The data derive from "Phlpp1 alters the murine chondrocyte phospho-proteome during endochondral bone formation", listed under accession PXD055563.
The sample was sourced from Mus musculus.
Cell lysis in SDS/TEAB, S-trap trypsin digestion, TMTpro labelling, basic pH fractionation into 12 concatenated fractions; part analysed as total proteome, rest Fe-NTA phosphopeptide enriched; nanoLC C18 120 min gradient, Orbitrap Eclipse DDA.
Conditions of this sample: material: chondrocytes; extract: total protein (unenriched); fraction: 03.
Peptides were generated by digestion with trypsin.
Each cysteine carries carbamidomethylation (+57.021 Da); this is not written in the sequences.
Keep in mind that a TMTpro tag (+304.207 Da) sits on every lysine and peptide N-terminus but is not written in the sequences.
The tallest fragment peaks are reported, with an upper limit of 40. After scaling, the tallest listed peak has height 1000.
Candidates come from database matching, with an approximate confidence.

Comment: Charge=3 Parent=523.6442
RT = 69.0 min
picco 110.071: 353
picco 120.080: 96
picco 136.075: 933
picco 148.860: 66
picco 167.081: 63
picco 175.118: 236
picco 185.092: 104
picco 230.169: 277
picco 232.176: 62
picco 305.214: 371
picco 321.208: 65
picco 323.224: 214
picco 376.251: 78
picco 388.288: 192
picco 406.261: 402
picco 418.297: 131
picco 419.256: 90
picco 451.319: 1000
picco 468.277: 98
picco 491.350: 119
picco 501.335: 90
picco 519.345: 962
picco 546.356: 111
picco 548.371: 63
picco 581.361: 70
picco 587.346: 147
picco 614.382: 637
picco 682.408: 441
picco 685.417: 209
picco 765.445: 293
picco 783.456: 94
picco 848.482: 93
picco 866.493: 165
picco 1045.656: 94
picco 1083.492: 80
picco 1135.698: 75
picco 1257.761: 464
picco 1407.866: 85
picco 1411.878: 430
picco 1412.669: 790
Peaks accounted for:
y1 +K 451.32
y2 +Y 614.38
y3 +A 685.42
b1 +T 406.26
b2 +I 519.35
b3 +Y 682.41
b4 +T 783.46
b2-H2O 501.34
b4-H2O 765.45
b5-H2O 866.49
a2 491.35
imm Y 136.08
tag ion 305.21
Peptide matches:
1) TIYTTAYK, 99%
Molecular formula: C61[13C]14H119N11[15N]4O20
Mass error: +0.1 ppm
Bond coverage: 7 of 7
From protein: Dedicator of cytokinesis protein 1 (Dock1, Q8BUR4)
Protein positions: 1462-1469
Protein's organism: Mus musculus
Measured neutral mass: 1567.911 Da
Order not shown by the fragments: none